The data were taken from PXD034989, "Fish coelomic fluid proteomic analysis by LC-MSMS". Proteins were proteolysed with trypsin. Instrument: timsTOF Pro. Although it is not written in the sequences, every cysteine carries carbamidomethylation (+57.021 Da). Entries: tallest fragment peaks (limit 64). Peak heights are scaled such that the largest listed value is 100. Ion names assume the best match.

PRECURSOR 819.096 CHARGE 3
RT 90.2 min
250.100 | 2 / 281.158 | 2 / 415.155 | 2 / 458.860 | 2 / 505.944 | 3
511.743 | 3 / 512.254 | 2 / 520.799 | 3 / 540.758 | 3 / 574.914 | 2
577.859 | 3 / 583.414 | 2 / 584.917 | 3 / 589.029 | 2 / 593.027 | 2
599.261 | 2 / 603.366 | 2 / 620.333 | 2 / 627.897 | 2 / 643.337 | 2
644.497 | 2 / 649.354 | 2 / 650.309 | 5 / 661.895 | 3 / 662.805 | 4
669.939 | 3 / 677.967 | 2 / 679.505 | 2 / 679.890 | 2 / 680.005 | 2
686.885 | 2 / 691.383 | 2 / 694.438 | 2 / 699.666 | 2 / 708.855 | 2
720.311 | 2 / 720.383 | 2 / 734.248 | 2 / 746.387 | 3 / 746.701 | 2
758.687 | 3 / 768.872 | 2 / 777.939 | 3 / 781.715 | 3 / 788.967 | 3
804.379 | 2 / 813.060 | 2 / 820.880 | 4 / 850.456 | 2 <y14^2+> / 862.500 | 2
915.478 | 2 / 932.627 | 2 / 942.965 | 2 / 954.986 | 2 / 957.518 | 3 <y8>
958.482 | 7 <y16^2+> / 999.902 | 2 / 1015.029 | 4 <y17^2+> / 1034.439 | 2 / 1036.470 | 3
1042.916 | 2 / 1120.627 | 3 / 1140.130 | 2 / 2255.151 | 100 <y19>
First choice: SIPEISESLEHLYLQVNEINK
Match confidence: 0.90
Lower-ranked matches: -
Chemical formula: C109H175N27O37
Intensity explained: 45%
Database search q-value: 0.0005
Neutral mass: 2454.266 Da
Residues the ladder does not order: S1-I2, P3-E4, S6-E7, S8-Y13, L14-K21